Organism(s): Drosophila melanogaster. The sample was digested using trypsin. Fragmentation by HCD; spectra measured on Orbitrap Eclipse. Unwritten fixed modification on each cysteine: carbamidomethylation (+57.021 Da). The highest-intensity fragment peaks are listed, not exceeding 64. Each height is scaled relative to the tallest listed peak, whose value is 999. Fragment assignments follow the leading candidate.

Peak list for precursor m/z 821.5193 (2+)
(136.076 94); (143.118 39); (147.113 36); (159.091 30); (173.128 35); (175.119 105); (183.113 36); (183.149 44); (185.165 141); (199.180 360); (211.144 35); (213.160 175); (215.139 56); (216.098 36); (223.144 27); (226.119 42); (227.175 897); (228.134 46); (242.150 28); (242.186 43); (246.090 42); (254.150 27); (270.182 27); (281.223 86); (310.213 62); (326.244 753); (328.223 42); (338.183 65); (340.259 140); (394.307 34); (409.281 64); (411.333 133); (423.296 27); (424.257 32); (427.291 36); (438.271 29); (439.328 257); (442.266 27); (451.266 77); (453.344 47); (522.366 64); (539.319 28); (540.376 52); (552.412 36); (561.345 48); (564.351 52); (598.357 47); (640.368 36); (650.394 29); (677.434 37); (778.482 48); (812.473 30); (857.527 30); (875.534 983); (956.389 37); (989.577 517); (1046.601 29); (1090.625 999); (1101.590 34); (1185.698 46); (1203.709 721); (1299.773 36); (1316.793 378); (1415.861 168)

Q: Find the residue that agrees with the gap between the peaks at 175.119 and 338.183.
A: Gap of 163.064 observed, consistent with residue mass 163.063 for tyrosine (Y).

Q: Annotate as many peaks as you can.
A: 136.076 is Imm-Y, 175.119 is y1+, 185.165 is internal LV-CO, 199.180 is a2+, 213.160 is internal LV, 215.139 is internal LT, 216.098 is internal TN, 227.175 is b2+, 310.213 is internal ILT-H2O, 326.244 is b3+, 328.223 is internal ILT, 338.183 is y2+, 340.259 is internal LLL, 411.333 is a4+, 427.291 is internal VILT, 438.271 is y7++, 439.328 is b4+, 442.266 is internal ILTN, 451.266 is y3+, 552.412 is b5+, 564.351 is y4+, 650.394 is y11-NH3++, 677.434 is y5+, 778.482 is y6+, 857.527 is y7-H2O+, 875.534 is y7+, 989.577 is y8+, 1090.625 is y9+, 1185.698 is y10-H2O+, 1203.709 is y10+, 1299.773 is y11-NH3+, 1316.793 is y11+, 1415.861 is y12+

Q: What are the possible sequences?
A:
  LLVILTNPTLLLYR (very high)

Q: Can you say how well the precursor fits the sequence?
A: Using the theoretical m/z of 821.5187, one obtains an error of +0.7 ppm.

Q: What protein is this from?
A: TIM2 protein (timeout, Q9NAX2), residues 83 to 96.

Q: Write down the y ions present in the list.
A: y1, y2, y3, y4, y5, y6, y7, y8, y9, y10, y11 and y12.